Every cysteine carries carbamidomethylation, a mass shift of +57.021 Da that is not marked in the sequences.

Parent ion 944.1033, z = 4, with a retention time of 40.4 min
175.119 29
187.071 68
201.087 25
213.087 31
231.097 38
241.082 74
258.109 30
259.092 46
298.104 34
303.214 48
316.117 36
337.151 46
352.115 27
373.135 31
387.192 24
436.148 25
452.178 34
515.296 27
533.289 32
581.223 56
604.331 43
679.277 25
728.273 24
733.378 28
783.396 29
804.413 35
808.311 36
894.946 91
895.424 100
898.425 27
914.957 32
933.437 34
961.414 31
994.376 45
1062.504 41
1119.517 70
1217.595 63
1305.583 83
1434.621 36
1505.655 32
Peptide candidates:
#1 EGS[+79.9663]S[+79.9663]EKDEGEQEEEEGETEAEGEGEEAEAKEEK 0.85
Modified residues: phosphorylation on S3 and phosphorylation on S4
Elemental formula: C141H219N37O80P2
Share of listed intensity explained: 41%
Backbone bonds with an ion: 12 of 32
Protein match: Neurofilament medium polypeptide (Nefm, P08553)
Protein positions: 548-580
Observed mass: 3772.384 Da
Peak labels:
* 187.071 = b2
* 258.109 = AEG internal
* 298.104 = EGE-18 internal
* 316.117 = EGE internal
* 373.135 = EGEG internal
* 387.192 = y3-18
* 533.289 = y4
* 604.331 = y5
* 733.378 = y6
* 804.413 = y7
* 933.437 = y8
* 961.414 = y18^2
* 1062.504 = y9
* 1119.517 = y10
* 1305.583 = y12
* 1434.621 = y13
* 1505.655 = y14

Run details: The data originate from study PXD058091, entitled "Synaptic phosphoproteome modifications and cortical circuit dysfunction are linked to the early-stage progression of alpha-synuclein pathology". Source species: Mus musculus. Sample conditions: strain: C57; material: sensorimotor cortex homogenate; treatment: alpha-synuclein preformed fibrils; time: 3 months post-injection; extract: phosphopeptide enrichment (PolyMAC). The protease here was trypsin. Tandem mass spectra were obtained on Orbitrap Fusion Lumos by means of HCD fragmentation.